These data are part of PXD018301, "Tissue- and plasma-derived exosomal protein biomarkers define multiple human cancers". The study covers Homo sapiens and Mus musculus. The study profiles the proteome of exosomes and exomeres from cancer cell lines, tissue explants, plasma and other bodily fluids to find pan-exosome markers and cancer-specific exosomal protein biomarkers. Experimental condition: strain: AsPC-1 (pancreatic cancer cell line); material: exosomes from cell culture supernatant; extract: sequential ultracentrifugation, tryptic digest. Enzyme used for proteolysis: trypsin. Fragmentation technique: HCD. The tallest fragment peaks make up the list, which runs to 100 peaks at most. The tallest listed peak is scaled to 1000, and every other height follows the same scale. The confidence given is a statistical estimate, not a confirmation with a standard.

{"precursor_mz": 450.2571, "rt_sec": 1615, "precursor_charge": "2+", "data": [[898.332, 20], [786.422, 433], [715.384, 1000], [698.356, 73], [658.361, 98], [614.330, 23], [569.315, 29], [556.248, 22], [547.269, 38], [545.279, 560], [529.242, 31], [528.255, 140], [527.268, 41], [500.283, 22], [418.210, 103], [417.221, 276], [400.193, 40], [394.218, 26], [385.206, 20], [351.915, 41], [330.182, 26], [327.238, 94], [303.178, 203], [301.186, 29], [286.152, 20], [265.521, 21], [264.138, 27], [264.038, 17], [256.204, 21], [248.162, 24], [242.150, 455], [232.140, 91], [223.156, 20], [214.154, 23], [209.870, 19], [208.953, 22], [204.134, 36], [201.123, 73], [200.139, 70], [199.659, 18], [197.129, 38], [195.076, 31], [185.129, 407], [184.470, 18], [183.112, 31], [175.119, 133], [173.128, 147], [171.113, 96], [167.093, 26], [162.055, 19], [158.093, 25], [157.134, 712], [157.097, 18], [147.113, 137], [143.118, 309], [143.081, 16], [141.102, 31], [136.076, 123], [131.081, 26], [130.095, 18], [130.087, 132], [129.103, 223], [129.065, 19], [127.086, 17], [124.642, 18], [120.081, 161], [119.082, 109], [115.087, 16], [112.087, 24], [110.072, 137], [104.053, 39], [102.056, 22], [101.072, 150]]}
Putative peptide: LAGLQNAGR - 0.99
Modifications: none
Monoisotopic mass: 898.4985 Da
Mass error: +1.3 ppm
Share of listed intensity explained: 68%
Neutral mass: 898.500 Da
Specificity: one end was not made by the enzyme
Fragment assignments: 101.07 imm. Q, 112.09 imm. R-NH3, 129.07 int. AG, 143.12 int. GL-CO, 157.13 a2, 158.09 y1-NH3, 171.11 int. GL, 175.12 y1, 185.13 b2, 214.15 a3, 232.14 y2, 242.15 b3, 286.15 y3-NH3, 303.18 y3, 400.19 y4-NH3, 417.22 y4, 528.26 y5-NH3, 545.28 y5, 658.36 y6, 698.36 y7-NH3, 715.38 y7, 786.42 y8